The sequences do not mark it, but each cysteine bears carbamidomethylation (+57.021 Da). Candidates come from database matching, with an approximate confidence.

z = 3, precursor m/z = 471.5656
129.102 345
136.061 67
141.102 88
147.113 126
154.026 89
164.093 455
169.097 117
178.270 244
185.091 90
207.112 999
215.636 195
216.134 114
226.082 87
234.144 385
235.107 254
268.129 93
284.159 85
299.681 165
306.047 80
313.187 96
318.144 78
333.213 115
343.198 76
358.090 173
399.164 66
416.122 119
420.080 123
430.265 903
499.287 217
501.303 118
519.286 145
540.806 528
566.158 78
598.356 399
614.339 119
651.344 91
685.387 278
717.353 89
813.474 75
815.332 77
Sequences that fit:
#1 SFT[Phospho]PSKSPAPVSK (prob. 98%)
PTMs: phosphorylation on T3
Precursor mass error: +0.1 ppm
Bonds covered: 10 of 12
Observed mass: 1411.675 Da
Peak annotations:
129.102	y1-18
141.102	internal-PA-28
147.113	y1
169.097	internal-PA
185.091	internal-PS
207.112	a2
215.636	y4^2
216.134	y2-18
234.144	y2
235.107	b2
284.159	internal-PVS
299.681	y6^2
313.187	internal-PSK
318.144	b3-98
333.213	y3
343.198	y7^2
399.164	b7-18^2
416.122	b3
430.265	y4
499.287	y10^2
501.303	y5
540.806	y11-98^2
598.356	y6
614.339	y12-98^2
685.387	y7
717.353	b7-98
813.474	y8
815.332	b7

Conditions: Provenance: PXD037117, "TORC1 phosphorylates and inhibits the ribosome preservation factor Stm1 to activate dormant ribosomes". Species in the dataset: Saccharomyces cerevisiae and Homo sapiens. The sample: extract: phosphopeptides (Fe(III)-IMAC enrichment). Instrument | Orbitrap Fusion Lumos.